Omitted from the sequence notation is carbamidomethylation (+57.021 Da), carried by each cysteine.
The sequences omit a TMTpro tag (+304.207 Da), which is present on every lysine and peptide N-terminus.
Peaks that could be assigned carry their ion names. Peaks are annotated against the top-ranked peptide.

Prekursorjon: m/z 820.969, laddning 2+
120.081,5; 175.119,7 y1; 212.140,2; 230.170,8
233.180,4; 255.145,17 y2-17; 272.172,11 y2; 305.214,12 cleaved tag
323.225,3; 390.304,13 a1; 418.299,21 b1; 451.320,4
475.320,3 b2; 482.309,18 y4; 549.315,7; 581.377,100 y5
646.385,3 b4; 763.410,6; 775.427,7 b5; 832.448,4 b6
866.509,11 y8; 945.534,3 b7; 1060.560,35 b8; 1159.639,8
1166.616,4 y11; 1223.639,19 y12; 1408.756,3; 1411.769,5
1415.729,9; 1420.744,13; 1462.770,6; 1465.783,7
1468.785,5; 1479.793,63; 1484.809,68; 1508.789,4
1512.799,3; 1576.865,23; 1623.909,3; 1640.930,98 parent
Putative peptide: IGGNEGLDVPIPR, 0.99
Calculated mass: 1639.9218 Da
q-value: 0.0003
Protein match: Far upstream element-binding protein 1 (FUBP1, A0A9F2KUH6)
Residues: 291-303
Organism: Python bivittatus
Measured neutral mass: 1639.923 Da
Order taken from the database: G3-N4, P10-I11

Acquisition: Material from Python bivittatus was analysed. Sample details: material: heart ventricle tissue; mixed: pooled feeding timepoints (TMT multiplex). The proteins had been digested by trypsin. The measurements were made on Q Exactive HF-X. Note that fragments of known charge are reported as if singly charged.